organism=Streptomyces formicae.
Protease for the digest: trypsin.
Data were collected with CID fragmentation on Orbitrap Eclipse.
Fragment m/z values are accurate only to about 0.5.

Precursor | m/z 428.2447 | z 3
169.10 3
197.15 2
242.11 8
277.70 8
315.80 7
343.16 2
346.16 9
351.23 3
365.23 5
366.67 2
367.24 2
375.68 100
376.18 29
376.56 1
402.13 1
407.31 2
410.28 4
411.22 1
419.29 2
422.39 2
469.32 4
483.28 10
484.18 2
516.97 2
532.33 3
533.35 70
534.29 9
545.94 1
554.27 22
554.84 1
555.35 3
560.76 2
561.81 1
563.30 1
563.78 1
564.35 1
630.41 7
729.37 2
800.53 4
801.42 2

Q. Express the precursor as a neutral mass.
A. Neutral mass: 1281.712 Da; formula: (m/z − 1.00728) × 3.

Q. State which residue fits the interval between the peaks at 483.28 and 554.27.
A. Peak-to-peak difference 70.99; matches alanine (A), residue mass 71.04.

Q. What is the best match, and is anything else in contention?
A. [+304.2071]-LDPVAHGNR (99%)

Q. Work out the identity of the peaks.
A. 242.11 -> y4++, 277.70 -> y5++, 346.16 -> y3+, 365.23 -> b4++, 375.68 -> y7++, 422.39 -> p-H2O+++, 469.32 -> b6++, 483.28 -> y4+, 484.18 -> y4+ 13C, 533.35 -> b2+, 534.29 -> b2+ 13C, 554.27 -> y5+, 630.41 -> b3+, 729.37 -> b4+, 800.53 -> b5+, 801.42 -> b5+ 13C

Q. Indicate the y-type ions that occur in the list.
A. y3, y4, y5 and y7.

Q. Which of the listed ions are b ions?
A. b2, b3, b4, b5 and b6.